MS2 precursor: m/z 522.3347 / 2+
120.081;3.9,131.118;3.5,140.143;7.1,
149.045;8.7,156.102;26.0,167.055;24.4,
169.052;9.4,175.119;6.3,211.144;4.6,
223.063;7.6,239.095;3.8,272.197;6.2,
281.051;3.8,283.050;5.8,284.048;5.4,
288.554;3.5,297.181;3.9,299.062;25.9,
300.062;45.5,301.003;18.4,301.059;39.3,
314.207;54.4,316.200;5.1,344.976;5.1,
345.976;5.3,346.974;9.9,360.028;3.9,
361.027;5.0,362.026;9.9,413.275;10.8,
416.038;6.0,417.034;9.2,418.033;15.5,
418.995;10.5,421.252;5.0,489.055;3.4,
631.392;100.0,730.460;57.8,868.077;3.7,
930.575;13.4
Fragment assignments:
  175.119 y1
  421.252 y3
  631.392 y5
  316.200 y5^2
  730.460 y6
  930.575 y7
  314.207 b2
  413.275 b3
  297.181 b2-NH3
  211.144 int. PI
  120.081 imm. F
First choice: IK(+72.02)VPIVFR
Match confidence: 75%
Other contenders: something else - 25%

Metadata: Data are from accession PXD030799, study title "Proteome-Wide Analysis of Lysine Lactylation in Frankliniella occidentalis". The material is from Frankliniella sp. BIOUG14947-G11. Recorded for this sample: material: whole insect; extract: anti-lactyllysine immunoaffinity enrichment. The proteins had been digested by trypsin. Instrument used: Q Exactive HF. Fragmentation used: HCD.